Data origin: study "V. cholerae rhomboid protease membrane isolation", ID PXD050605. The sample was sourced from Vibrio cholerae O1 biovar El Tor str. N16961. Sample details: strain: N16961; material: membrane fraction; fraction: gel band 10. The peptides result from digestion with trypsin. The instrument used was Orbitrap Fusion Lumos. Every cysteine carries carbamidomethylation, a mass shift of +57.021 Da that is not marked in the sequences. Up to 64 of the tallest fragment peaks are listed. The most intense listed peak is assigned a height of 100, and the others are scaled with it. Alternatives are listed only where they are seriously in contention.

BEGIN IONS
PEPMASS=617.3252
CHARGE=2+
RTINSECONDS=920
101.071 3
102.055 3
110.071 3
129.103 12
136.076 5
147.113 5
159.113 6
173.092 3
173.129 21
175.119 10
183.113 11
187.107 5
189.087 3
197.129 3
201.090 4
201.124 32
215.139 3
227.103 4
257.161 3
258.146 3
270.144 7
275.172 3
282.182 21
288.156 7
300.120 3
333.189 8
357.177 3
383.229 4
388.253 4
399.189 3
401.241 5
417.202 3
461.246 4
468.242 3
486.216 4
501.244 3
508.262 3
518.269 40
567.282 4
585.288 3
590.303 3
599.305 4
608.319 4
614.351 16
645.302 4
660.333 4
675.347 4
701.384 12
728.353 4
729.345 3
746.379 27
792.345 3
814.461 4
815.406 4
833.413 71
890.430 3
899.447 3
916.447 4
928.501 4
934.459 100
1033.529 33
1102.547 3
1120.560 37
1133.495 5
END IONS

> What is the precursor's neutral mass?
Applying (m/z − 1.00728) × 2 yields 1232.636 Da.

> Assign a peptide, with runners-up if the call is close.
ISVTSEVGQGTR, probability 0.99

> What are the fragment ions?
y1 at 175.119, y3 at 333.189, y4 at 461.246, y5 at 518.269, y7 at 746.379, y8 at 833.413, y9 at 934.459, y10 at 1033.529, y11 at 1120.560, b2 at 201.124, b4 at 401.241, y5-NH3 at 501.244, y8-H2O at 815.406, y9-H2O at 916.447, y10-H2O++ at 508.262, y11-H2O at 1102.547, b2-H2O at 183.113, b3-H2O at 282.182, b4-H2O at 383.229, b6-H2O at 599.305, a2 at 173.129, prec-H2O++ at 608.319, int(SV-CO) at 159.113, int(SV) at 187.107, int(TS) at 189.087, int(SVT-H2O) at 270.144, int(SVT) at 288.156, int(VTSE) at 417.202, imm Q at 101.071, imm E at 102.055

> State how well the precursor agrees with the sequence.
The m/z calculates to 617.3253, so the error is -0.2 ppm.

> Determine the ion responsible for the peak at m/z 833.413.
The signal at m/z 833.413 is annotated y8: the last 8 residues (SEVGQGTR), charge 1+.